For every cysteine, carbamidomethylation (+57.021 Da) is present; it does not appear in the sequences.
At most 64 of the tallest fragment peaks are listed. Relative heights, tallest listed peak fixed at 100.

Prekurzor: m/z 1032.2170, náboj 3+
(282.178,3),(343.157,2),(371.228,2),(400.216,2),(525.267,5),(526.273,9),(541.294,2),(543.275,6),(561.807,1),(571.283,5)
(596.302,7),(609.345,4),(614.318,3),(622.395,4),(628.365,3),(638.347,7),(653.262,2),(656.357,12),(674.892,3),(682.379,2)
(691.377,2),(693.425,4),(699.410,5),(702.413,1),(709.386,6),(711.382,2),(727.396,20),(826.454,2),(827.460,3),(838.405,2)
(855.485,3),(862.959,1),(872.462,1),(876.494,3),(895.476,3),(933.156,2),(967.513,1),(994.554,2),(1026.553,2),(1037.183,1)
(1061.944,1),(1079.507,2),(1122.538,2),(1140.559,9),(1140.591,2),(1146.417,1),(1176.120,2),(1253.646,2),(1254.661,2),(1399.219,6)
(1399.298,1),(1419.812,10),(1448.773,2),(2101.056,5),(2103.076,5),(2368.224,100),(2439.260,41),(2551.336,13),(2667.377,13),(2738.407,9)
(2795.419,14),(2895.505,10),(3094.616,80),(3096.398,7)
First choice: LSVGADLAPAVQILAYCVLPSENVAAHSTK, probability 90%
PTMs: only the fixed ones
Formula: C137H224N36O43S
Calculated monoisotopic mass: 3093.6169 Da
Precursor error: +4.0 ppm
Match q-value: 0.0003
Residues whose order the peaks leave open: L1-V3, P9-A10, Q12-A15, Y16-V18, P20-V24, A25-K30
Assignments: b3-H2O (282.18), ENV internal (343.16), b6-H2O (525.27), b6 (543.28), y6 (614.32), a7 (628.37), b7-H2O (638.35), b7 (656.36), b8-H2O (709.39), b8 (727.40), y15²⁺ (838.41), b10 (895.48), b11 (994.55), y11 (1140.56), y12 (1253.65), b15 (1419.81), y19 (2101.06), y22 (2368.22), y23 (2439.26), y25 (2667.38), y26 (2738.41), y27 (2795.42), parent (3094.62)

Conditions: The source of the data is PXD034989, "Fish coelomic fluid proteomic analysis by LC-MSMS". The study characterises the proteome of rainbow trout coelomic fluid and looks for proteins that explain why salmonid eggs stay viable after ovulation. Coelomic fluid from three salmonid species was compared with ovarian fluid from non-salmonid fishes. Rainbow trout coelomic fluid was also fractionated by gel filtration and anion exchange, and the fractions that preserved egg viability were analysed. Digestion enzyme: trypsin. The mass spectrometer was timsTOF Pro.